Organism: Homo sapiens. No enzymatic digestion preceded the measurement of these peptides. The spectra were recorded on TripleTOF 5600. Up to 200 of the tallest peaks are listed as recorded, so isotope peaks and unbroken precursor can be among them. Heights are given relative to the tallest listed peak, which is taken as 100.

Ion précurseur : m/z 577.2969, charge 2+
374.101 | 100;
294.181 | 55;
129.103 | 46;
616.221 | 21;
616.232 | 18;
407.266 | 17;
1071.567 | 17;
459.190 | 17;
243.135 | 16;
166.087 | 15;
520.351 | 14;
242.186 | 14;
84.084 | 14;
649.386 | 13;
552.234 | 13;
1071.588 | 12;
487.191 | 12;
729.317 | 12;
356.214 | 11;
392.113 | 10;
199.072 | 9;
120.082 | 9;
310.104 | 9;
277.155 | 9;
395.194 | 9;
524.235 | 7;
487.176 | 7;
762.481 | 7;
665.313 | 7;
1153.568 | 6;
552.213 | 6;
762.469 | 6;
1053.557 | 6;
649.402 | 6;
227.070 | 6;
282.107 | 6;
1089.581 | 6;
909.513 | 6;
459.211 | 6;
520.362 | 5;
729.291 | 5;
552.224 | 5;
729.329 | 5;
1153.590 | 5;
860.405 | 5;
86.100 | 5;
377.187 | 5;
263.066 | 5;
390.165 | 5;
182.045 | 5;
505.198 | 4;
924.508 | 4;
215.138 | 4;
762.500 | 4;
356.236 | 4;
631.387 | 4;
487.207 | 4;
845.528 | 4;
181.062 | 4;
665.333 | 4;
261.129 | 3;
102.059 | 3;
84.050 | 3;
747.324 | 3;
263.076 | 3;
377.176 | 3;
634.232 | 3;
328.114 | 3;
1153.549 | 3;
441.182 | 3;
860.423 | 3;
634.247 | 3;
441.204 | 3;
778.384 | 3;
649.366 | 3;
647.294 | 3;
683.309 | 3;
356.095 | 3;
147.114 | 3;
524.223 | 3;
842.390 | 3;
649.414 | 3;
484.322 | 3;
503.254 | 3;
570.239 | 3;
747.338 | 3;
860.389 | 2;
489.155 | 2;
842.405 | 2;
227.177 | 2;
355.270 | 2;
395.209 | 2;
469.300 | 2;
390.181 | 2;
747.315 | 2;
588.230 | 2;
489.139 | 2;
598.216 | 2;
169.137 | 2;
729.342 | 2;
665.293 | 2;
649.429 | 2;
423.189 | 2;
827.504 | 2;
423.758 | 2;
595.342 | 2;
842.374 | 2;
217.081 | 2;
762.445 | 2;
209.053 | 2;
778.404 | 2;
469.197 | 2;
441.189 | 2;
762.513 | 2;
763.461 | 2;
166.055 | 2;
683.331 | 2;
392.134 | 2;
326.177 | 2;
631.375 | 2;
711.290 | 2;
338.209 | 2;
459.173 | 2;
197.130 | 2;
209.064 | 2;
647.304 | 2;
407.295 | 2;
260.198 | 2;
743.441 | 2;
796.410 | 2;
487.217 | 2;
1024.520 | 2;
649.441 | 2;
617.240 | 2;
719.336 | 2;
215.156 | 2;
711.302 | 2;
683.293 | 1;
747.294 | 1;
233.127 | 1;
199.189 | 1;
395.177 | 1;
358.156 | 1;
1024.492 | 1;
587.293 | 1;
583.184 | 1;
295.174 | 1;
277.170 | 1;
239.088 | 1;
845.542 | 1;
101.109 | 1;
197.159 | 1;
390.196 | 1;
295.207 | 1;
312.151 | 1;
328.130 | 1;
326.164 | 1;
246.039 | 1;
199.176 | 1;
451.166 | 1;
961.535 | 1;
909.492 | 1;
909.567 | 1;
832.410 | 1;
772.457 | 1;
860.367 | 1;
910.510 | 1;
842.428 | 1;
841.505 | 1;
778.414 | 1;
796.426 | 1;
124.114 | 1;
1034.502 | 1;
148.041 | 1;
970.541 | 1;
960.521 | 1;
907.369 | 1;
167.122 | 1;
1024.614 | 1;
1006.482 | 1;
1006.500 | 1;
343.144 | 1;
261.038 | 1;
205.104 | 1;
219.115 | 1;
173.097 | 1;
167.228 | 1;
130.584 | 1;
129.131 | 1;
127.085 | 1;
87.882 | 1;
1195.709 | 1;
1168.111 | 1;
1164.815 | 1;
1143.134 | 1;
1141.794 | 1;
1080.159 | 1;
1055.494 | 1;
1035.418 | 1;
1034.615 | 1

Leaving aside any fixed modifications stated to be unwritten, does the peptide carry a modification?
Yes, it is modified: oxidation on M3.

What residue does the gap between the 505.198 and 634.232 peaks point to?
The two peaks differ by 129.034; this matches glutamate (E), residue mass 129.043.

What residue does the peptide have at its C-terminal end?
Phenylalanine (F)

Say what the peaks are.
[(166.09, "y(1) +F"), (294.18, "y(2) +K"), (407.27, "y(3) +L"), (520.35, "y(4) +L"), (649.39, "y(5) +E"), (762.48, "y(6) +L"), (909.51, "y(7) +M(+15.99)"), (392.11, "b(3) +EDM(+15.99)"), (505.20, "b(4) +L"), (634.23, "b(5) +E"), (747.32, "b(6) +L"), (860.41, "b(7) +L"), (277.16, "y(2)-NH3"), (631.39, "y(5)-H2O"), (227.07, "b(2)-H2O"), (328.11, "b(3)-CH4SO"), (374.10, "b(3)-H2O"), (487.19, "b(4)-H2O"), (570.24, "b(5)-CH4SO"), (616.23, "b(5)-H2O"), (729.32, "b(6)-H2O"), (796.41, "b(7)-CH4SO"), (842.39, "b(7)-H2O"), (924.51, "b(8)-CH4SO"), (217.08, "a(2)"), (832.41, "a(7)"), (1153.59, "precursor"), (215.14, "int(LE-CO)"), (227.18, "int(LL)"), (242.19, "int(LK)"), (243.14, "int(LE)"), (261.13, "int(M(+15.99)L)"), (355.27, "int(LLK)"), (469.30, "int(LELL)"), (503.25, "int(M(+15.99)LEL)"), (101.11, "immonium K"), (120.08, "immonium F"), (617.24, "b(5)-H2O M+1"), (910.51, "y(7) M+1")]

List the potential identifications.
EDM(+15.99)LELLKF (prob. 0.99)

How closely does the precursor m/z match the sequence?
That is an error of +4.8 ppm, since the calculated m/z is 577.2941.

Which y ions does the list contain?
y1, y2, y3, y4, y5, y6 and y7.